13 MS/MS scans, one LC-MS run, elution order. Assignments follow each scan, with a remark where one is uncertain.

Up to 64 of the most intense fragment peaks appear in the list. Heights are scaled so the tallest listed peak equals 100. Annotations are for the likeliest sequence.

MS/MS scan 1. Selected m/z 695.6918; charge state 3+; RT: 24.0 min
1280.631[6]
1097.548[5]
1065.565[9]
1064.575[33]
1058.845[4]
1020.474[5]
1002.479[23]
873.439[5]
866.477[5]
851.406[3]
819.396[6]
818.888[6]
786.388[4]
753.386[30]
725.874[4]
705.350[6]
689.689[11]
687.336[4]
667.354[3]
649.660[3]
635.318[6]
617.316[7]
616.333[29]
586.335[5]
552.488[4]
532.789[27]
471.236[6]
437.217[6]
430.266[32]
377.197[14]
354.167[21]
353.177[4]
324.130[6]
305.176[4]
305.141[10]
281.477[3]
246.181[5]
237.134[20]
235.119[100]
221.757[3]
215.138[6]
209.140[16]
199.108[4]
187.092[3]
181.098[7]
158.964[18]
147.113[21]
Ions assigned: 147.113: y1 | 246.181: y2 | 430.266: y4 | 616.333: y6 | 753.386: y7 | 377.197: y7 2+ | 866.477: y8 | 1064.575: y10 | 532.789: y10 2+ | 1280.631: y12 | 725.874: y14 2+ | 617.316: y17 3+ | 235.119: b2 | 705.350: b6 | 353.177: b6 2+ | 354.167: b3-H2O | 687.336: b6-H2O | 873.439: b8-H2O | 437.217: b8-H2O 2+ | 1002.479: b9-H2O | 818.888: b15-H2O 2+ | 689.689: precursor-NH3 3+ | 181.098: int PT-H2O | 199.108: int PT | 209.140: int HV-CO | 215.138: int TI | 237.134: int HV | 324.130: int HGE | 471.236: int HVYA | 635.318: int PTIHGE | 667.354: int PHVYAV | 819.396: b15-H2O 2+ 13C
Top hit: HPHVYAVSEPTIHGEPSVK picked at isotope +1, 0.99
Neutral mass: 2084.054 Da (M+1 peak)

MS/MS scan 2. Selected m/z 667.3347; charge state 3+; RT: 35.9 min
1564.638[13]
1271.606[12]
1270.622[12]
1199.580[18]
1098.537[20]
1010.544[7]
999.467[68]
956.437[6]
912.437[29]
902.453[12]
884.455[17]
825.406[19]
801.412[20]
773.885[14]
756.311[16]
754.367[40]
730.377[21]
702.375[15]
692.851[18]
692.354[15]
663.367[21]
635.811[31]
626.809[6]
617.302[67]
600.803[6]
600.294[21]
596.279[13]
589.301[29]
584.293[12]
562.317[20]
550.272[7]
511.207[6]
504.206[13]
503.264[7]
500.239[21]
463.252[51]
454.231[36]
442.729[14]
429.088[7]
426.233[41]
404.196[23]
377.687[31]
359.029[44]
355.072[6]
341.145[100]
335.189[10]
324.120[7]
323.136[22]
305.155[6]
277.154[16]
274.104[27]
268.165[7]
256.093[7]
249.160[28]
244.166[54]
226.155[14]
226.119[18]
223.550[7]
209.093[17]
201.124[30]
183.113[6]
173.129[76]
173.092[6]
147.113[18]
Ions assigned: 147.113: y1 | 244.166: y2 | 404.196: y3 | 503.264: y4 | 754.367: y6 | 377.687: y6 2+ | 825.406: y7 | 912.437: y8 | 999.467: y9 | 500.239: y9 2+ | 1098.537: y10 | 1199.580: y11 | 600.294: y11 2+ | 1270.622: y12 | 635.811: y12 2+ | 773.885: y14 2+ | 226.119: b2 | 341.145: b3 | 454.231: b4 | 617.302: b5 | 730.377: b6 | 801.412: b7 | 902.453: b8 | 692.354: b13 2+ | 226.155: y2-H2O | 626.809: y12-H2O 2+ | 209.093: b2-NH3 | 323.136: b3-H2O | 324.120: b3-NH3 | 884.455: b8-H2O | 442.729: b8-H2O 2+ | 426.233: a4 | 589.301: a5 | 173.092: int AT | 173.129: int TV-CO | 183.113: int TV-H2O | 201.124: int TV | 249.160: int IY-CO | 277.154: int IY | 511.207: int HNVC(+57.02) | 692.851: b13 2+ 13C
Top hit: KN(-17.03)DIYIATVSSAHNVC(+57.02)PK, 0.60
Neutral mass: 1998.982 Da

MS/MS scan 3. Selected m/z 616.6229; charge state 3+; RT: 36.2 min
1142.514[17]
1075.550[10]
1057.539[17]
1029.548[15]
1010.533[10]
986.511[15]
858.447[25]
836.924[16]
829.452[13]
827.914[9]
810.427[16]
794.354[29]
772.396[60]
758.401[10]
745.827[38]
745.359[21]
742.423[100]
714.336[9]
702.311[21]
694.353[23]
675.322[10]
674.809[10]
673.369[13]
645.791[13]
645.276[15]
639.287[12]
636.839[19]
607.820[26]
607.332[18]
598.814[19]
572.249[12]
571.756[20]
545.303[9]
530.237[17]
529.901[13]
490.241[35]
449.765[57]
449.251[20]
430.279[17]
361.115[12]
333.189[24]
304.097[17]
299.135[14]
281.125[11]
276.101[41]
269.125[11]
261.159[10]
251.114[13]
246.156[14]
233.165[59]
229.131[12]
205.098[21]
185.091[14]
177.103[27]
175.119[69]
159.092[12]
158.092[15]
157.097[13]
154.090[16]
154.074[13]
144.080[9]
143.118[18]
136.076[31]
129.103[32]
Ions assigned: 175.119: y1 | 246.156: y2 | 430.279: y4 | 545.303: y5 | 673.369: y6 | 810.427: y7 | 1142.514: y10 | 571.756: y10 2+ | 702.311: y12 2+ | 745.827: y13 2+ | 794.354: y14 2+ | 529.901: y14 3+ | 261.159: b2 | 158.092: y1-NH3 | 229.131: y2-NH3 | 745.359: b7-H2O | 233.165: a2 | 281.125: int PSN-H2O | 299.135: int PSN | 530.237: y14 3+ 13C
Top hit: FIPSNFGC(+57.02)DHQN(+0.98)ALAR, 0.98
Mass error: +2.6 ppm; Neutral mass: 1846.847 Da

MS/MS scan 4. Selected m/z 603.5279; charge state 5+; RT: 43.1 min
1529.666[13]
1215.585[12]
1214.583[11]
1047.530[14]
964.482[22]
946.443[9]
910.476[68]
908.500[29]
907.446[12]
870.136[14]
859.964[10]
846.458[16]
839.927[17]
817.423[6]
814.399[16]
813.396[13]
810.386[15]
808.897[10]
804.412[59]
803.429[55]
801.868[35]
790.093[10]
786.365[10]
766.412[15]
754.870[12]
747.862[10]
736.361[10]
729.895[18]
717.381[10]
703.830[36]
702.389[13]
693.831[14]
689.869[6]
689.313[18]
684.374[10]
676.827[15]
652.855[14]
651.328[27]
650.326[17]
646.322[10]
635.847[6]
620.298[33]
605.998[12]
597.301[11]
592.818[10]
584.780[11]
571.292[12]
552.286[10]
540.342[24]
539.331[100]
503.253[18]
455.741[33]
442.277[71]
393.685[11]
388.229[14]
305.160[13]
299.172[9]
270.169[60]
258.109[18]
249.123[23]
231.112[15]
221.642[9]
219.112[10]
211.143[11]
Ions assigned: 571.292: y5 | 684.374: y6 | 910.476: y8 | 455.741: y8 2+ | 1047.530: y9 | 729.895: y13 2+ | 803.429: y14 2+ | 859.964: y15 2+ | 908.500: y16 2+ | 605.998: y16 3+ | 846.458: y23 3+ | 870.136: y24 3+ | 258.109: b3 | 646.322: b7 | 635.847: y11-H2O 2+ | 964.482: b10-H2O | 299.172: int GIQ
Top hit: GAEFAGIAHQSKPIFGIQLHPEISHTAR picked at isotope +1, 0.90
Protein match: GMP synthase [glutamine-hydrolyzing] (BJF96_g199, A0A2J8D3U7); Neutral mass: 3012.603 Da (M+1 peak)

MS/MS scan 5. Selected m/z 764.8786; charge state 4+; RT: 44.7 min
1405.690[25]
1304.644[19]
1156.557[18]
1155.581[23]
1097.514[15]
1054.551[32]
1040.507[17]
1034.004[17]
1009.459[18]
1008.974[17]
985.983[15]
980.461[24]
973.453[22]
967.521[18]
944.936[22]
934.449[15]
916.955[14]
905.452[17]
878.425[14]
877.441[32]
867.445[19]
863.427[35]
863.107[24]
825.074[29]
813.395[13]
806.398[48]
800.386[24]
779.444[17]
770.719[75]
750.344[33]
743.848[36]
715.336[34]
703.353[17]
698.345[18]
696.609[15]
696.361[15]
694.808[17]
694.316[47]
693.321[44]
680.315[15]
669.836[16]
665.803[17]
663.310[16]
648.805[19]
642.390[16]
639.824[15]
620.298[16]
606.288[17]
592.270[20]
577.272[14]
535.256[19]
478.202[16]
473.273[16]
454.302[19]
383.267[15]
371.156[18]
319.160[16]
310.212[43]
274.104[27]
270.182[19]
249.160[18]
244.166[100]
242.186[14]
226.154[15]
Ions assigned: 244.166: y2 | 454.302: y4 | 642.390: y6 | 779.444: y7 | 967.521: y9 | 1054.551: y10 | 1304.644: y12 | 1405.690: y13 | 703.353: y13 2+ | 867.445: y17 2+ | 1155.581: y22 2+ | 770.719: y22 3+ | 825.074: y23 3+ | 696.361: y26 4+ | 274.104: b3 | 371.156: b4 | 226.154: y2-H2O | 310.212: int PVL | 473.273: int PVLY | 478.202: int PNEH | 577.272: int PNEHV | 696.609: y26 4+ 13C
Top hit: SDAPVLYPNEHVSAAVTSYSSTHSTPLPK picked at isotope +1, 0.65; or SDAPVLYPN(+0.98)EHVSAAVTSYSSTHSTPLPK, 0.20
The extra dalton could be deamidation or an isotope peak.
Protein match: Uncharacterized protein (BJF96_g7205, A0A2J8BXI0); Neutral mass: 3055.485 Da (M+1 peak)

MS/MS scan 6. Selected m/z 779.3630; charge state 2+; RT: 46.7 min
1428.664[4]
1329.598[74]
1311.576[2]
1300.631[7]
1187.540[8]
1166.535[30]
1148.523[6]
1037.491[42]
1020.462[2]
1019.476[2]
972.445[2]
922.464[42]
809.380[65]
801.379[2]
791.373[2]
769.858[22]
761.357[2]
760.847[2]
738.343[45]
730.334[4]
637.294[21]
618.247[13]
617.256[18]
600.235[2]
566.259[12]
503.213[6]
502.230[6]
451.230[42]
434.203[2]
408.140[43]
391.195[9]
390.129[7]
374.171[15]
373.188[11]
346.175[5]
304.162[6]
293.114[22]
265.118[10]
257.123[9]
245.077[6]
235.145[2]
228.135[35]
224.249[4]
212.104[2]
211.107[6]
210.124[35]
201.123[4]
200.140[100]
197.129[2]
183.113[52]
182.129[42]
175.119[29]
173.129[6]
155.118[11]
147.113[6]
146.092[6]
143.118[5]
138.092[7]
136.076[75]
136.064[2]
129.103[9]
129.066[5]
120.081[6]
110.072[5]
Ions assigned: 175.119: y1 | 304.162: y2 | 451.230: y3 | 566.259: y4 | 637.294: y5 | 738.343: y6 | 809.380: y7 | 922.464: y8 | 1037.491: y9 | 1166.535: y10 | 1329.598: y11 | 1428.664: y12 | 228.135: b2 | 391.195: b3 | 434.203: y3-NH3 | 791.373: y7-H2O | 1019.476: y9-H2O | 1020.462: y9-NH3 | 1148.523: y10-H2O | 1311.576: y11-H2O | 210.124: b2-H2O | 211.107: b2-NH3 | 373.188: b3-H2O | 374.171: b3-NH3 | 502.230: b4-H2O | 503.213: b4-NH3 | 617.256: b5-H2O | 618.247: b5-NH3 | 730.334: b6-H2O | 801.379: b7-H2O | 200.140: a2 | 769.858: precursor-H2O 2+ | 245.077: int ED | 265.118: int YE-CO | 293.114: int YE | 390.129: int YED-H2O | 408.140: int YED | 120.081: F immonium | 136.076: Y immonium
Top hit: QVYEDLATADFER picked at isotope +1, 0.99
Neutral mass: 1556.711 Da (M+1 peak)

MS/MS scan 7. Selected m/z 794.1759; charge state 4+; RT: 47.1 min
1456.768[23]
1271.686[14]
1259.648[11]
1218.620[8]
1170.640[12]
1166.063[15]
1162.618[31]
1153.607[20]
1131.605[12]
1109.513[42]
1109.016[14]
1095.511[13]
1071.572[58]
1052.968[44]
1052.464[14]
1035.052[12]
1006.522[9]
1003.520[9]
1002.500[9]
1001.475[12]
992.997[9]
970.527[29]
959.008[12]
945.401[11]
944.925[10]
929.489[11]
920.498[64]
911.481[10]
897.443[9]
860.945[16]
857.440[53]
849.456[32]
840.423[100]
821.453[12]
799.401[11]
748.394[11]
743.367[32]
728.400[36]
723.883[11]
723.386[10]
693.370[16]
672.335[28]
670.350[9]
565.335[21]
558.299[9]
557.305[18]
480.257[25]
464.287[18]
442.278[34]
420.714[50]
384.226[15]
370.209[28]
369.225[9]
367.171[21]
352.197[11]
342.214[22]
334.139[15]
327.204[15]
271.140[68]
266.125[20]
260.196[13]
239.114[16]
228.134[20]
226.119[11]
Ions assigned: 260.196: y2 | 464.287: y4 | 565.335: y5 | 728.400: y6 | 857.440: y7 | 970.527: y8 | 1071.572: y9 | 1170.640: y10 | 1271.686: y11 | 1456.768: y13 | 1006.522: y28 3+ | 271.140: b3 | 370.209: b4 | 849.456: b8 | 420.714: y7-NH3 2+ | 1153.607: y10-NH3 | 1218.620: y23-NH3 2+ | 352.197: b4-H2O | 929.489: b9-NH3 | 342.214: a4 | 226.119: int QP | 239.114: int TH | 266.125: int HQ | 327.204: int NVI | 367.171: int THQ | 480.257: int ITHQ
Top hit: GVNVITHQPGTGATPTK(+58.01)GQTVTIEYTGFLK, 0.35
Neutral mass: 3172.674 Da

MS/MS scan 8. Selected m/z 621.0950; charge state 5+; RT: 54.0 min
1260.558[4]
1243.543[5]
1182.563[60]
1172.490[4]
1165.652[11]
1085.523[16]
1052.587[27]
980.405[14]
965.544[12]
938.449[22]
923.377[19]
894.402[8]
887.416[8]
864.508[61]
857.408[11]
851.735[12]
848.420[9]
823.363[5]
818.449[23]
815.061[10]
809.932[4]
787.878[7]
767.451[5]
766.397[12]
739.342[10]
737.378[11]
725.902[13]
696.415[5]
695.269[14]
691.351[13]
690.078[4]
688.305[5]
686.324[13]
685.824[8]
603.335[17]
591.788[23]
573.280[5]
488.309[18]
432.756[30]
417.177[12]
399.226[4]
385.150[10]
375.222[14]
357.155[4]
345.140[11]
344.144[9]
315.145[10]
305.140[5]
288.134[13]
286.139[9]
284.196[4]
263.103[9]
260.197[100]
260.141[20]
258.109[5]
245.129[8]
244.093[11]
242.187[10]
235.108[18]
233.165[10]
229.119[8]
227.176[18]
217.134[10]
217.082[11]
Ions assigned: 260.197: y2 | 375.222: y3 | 488.309: y4 | 603.335: y5 | 766.397: y6 | 938.449: y8 | 1085.523: y9 | 1182.563: y10 | 591.788: y10 2+ | 691.351: y12 2+ | 857.408: y21 3+ | 244.093: b3 | 345.140: b4 | 242.187: y2-H2O | 344.144: int DID | 417.177: int PFGD | 695.269: int PFGDYD
Top hit: GADTWQEFHKQEFDAKPFGDYDIDIK picked at isotope +1, 0.85
Neutral mass: 3100.439 Da (M+1 peak)

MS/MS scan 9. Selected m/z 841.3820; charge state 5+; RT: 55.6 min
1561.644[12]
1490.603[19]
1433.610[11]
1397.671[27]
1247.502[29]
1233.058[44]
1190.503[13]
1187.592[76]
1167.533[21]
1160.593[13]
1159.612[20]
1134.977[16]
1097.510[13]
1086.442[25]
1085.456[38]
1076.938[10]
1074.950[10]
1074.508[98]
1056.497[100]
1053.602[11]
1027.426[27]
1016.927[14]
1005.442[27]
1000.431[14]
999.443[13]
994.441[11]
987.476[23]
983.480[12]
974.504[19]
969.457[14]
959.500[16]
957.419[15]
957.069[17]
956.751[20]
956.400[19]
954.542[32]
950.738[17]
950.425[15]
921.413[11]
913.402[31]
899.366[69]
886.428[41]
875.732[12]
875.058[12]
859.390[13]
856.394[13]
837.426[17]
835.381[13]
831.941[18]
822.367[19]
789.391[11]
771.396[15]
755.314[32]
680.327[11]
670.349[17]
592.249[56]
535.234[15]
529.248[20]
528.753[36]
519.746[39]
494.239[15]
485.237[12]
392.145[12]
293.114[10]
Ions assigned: 535.234: y4 | 592.249: y5 | 755.314: y6 | 899.366: y8 | 1027.426: y9 | 1190.503: y10 | 1247.502: y11 | 1433.610: y12 | 1490.603: y13 | 1561.644: y14 | 1016.927: y18 2+ | 1085.456: y19 2+ | 1134.977: y20 2+ | 1233.058: y22 2+ | 822.367: y22 3+ | 875.058: y24 3+ | 913.402: y25 3+ | 956.400: y26 3+ | 1005.442: y27 3+ | 670.349: b6 | 771.396: b7 | 886.428: b8 | 987.476: b9 | 494.239: b9 2+ | 1074.508: b10 | 1187.592: b11 | 1076.938: y19-NH3 2+ | 969.457: b9-H2O | 485.237: b9-H2O 2+ | 1056.497: b10-H2O | 528.753: b10-H2O 2+ | 529.248: b10-NH3 2+ | 392.145: int FED
Top hit: DGVRLETDTSIFEDGTPVVHNYGHAGWGYQGSYGC(+57.02)AER picked at isotope +2, 0.99
Neutral mass: 4201.874 Da (M+2 peak)

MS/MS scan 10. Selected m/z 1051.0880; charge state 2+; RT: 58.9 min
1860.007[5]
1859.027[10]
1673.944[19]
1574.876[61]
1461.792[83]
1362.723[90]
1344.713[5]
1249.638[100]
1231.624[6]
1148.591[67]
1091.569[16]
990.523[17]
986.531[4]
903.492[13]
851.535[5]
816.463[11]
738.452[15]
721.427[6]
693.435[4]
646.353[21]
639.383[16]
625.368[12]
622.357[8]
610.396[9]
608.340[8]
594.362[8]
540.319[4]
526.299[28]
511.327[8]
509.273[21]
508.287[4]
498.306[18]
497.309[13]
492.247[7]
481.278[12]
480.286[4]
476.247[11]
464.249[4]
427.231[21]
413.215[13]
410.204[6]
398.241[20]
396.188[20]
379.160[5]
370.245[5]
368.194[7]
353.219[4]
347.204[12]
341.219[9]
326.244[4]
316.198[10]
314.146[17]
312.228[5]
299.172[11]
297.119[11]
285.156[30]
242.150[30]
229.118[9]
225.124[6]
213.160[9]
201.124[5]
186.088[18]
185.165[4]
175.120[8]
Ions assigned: 175.120: y1 | 347.204: y3 | 476.247: y4 | 646.353: y6 | 816.463: y8 | 903.492: y9 | 990.523: y10 | 1091.569: y11 | 1148.591: y12 | 1249.638: y13 | 1362.723: y14 | 1461.792: y15 | 1574.876: y16 | 1673.944: y17 | 1859.027: y19 | 242.150: b2 | 299.172: b3 | 427.231: b4 | 526.299: b5 | 639.383: b6 | 738.452: b7 | 851.535: b8 | 1231.624: y13-H2O | 1344.713: y14-H2O | 225.124: b2-NH3 | 410.204: b4-NH3 | 508.287: b5-H2O | 509.273: b5-NH3 | 622.357: b6-NH3 | 721.427: b7-NH3 | 498.306: a5 | 185.165: int VI-CO | 186.088: int QG | 213.160: int VI | 285.156: int GQV | 312.228: int VIV | 314.146: int QGQ | 326.244: int IVI | 341.219: int QVI | 398.241: int GQVI | 413.215: int QGQV
Top hit: LQGQVIVITGTSSGIGIETAR picked at isotope +1, 0.99
Neutral mass: 2100.161 Da (M+1 peak)

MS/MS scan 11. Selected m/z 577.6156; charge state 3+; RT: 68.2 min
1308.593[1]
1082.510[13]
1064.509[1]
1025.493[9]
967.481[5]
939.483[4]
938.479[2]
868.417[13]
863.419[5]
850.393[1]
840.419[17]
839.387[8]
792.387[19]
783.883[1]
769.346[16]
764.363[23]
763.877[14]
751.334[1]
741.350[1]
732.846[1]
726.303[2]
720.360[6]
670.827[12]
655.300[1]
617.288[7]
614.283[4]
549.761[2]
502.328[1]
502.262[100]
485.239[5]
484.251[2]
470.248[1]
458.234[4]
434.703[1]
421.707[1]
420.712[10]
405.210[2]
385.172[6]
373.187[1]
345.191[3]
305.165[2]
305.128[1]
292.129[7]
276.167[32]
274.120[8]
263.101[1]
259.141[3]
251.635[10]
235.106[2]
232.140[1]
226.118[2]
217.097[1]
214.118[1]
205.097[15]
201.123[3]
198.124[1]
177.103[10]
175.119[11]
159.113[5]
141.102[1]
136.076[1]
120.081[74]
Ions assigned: 175.119: y1 | 276.167: y2 | 405.210: y3 | 502.262: y4 | 251.635: y4 2+ | 617.288: y5 | 764.363: y6 | 863.419: y7 | 614.283: y10 2+ | 670.827: y11 2+ | 720.360: y12 2+ | 763.877: y13 2+ | 792.387: y14 2+ | 205.097: b2 | 292.129: b3 | 655.300: b6 | 769.346: b7 | 868.417: b8 | 967.481: b9 | 259.141: y2-NH3 | 484.251: y4-H2O | 485.239: y4-NH3 | 274.120: b3-H2O | 373.187: b4-H2O | 751.334: b7-H2O | 177.103: a2 | 741.350: a7 | 840.419: a8 | 214.118: int NV | 235.106: int FD-CO | 263.101: int FD | 120.081: F immonium
Top hit: FGSVLENVVFDPETR and a sodium ion in place of a proton (+21.982 Da), position not fixed by the fragments, 0.90
Neutral mass: 1729.825 Da

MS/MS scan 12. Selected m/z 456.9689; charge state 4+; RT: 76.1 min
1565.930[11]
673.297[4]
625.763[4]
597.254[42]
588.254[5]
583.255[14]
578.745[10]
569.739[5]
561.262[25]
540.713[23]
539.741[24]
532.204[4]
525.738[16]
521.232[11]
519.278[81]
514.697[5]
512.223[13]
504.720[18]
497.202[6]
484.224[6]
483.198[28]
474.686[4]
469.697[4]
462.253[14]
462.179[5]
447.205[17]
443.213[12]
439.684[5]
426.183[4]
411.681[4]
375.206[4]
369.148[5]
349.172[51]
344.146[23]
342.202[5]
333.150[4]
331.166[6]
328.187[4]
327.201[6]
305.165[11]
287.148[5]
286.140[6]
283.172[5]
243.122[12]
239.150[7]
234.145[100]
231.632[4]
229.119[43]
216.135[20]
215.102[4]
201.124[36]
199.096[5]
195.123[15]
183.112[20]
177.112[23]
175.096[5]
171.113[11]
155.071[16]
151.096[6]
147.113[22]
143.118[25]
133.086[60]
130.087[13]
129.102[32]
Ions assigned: 147.113: y1 | 234.145: y2 | 349.172: y3 | 462.253: y4 | 231.632: y4 2+ | 519.278: y5 | 521.232: y10 2+ | 578.745: y11 2+ | 229.119: b2 | 342.202: b3 | 129.102: y1-H2O | 130.087: y1-NH3 | 216.135: y2-H2O | 512.223: y10-H2O 2+ | 569.739: y11-H2O 2+ | 201.124: a2 | 143.118: int LG-CO | 171.113: int LG | 215.102: int DV | 286.140: int LDG | 328.187: int LDV | 344.146: int DLD | 443.213: int DLDV
Top hit: LDLDVLDGAQDLGLDSK and a calcium ion in place of two protons (+37.947 Da), position not fixed by the fragments, 0.90
Neutral mass: 1823.846 Da

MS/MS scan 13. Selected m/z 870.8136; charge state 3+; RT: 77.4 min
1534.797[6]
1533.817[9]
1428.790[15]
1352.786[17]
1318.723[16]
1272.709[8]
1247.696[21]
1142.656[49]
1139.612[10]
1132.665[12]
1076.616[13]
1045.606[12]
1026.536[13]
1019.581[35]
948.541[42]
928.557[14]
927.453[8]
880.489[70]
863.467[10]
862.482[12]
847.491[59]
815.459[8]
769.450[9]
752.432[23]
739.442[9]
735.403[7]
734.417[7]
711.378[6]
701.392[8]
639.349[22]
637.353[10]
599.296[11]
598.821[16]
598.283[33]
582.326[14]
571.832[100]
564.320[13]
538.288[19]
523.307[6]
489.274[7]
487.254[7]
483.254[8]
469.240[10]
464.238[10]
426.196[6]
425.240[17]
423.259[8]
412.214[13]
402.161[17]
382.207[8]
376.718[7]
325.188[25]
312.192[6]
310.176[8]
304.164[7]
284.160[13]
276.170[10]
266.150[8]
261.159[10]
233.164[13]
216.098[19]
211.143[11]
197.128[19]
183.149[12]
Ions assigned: 310.176: y2 | 423.259: y3 | 538.288: y4 | 637.353: y5 | 847.491: y7 | 948.541: y8 | 1019.581: y9 | 1132.665: y10 | 1247.696: y11 | 1318.723: y12 | 1533.817: y14 | 197.128: b2 | 325.188: b3 | 382.207: b4 | 469.240: b5 | 582.326: b6 | 639.349: b7 | 752.432: b8 | 880.489: b9 | 1076.616: b11 | 1428.790: y13-H2O | 564.320: b6-H2O | 734.417: b8-H2O | 735.403: b8-NH3 | 862.482: b9-H2O | 863.467: b9-NH3 | 183.149: int PL-CO | 211.143: int PL | 216.098: int SQ | 266.150: int PVS-H2O | 284.160: int PVS | 312.192: int TPL | 402.161: int SQAD | 425.240: int PLVD | 483.254: int PVSQA | 598.283: int PVSQAD | 701.392: int PLVDLY
Top hit: PVQGSLGLQPVSQADLATPLVDLYK picked at isotope +1, 0.90
Neutral mass: 2609.419 Da (M+1 peak)

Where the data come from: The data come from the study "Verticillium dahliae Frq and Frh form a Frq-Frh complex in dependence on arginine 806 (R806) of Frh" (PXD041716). Organism of origin: Verticillium dahliae JR2. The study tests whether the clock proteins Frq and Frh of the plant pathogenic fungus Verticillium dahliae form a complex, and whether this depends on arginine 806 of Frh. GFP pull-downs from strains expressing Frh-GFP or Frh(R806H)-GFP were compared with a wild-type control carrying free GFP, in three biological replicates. Recorded for this sample: strain: JR2; material: mycelium; medium: simulated xylem medium (liquid); time: 2 days. Peptides were produced with trypsin as the protease. Tandem mass spectra were obtained on Q Exactive HF by means of HCD fragmentation.